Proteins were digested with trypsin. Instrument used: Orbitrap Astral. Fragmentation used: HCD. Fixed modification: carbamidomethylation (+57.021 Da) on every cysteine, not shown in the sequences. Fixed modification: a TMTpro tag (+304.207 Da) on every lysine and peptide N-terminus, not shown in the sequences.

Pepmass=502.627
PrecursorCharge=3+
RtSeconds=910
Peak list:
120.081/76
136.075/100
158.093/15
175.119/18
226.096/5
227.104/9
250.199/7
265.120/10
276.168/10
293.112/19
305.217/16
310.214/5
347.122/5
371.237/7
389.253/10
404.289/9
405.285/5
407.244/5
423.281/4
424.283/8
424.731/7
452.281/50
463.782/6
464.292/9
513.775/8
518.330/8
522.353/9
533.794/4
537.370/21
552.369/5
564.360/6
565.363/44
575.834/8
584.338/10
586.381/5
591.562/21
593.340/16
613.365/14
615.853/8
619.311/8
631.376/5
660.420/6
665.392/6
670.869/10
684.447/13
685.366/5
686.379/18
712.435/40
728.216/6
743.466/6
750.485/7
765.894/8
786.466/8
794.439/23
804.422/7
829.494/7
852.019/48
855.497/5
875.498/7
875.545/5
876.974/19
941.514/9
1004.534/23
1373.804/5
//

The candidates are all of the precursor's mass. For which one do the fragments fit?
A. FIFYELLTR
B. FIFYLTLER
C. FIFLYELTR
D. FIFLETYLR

Chosen: A (FIFYELLTR).

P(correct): 0.99
Peak annotations: 136.075 imm Y, 120.081 imm F, 452.281 b1, 565.363 b2, 712.435 b3, 1004.534 b5, 794.439 y6, 537.370 a2, 293.112 internal YE, 175.119 y1, 305.217 whole tag, 158.093 y1-NH3, 613.365 y5-H2O, 684.447 a3, 389.253 y3, 265.120 internal YE-CO, 276.168 y2, 941.514 y7, 424.283 a1, 371.237 y3-H2O, 875.498 b4, 631.376 y5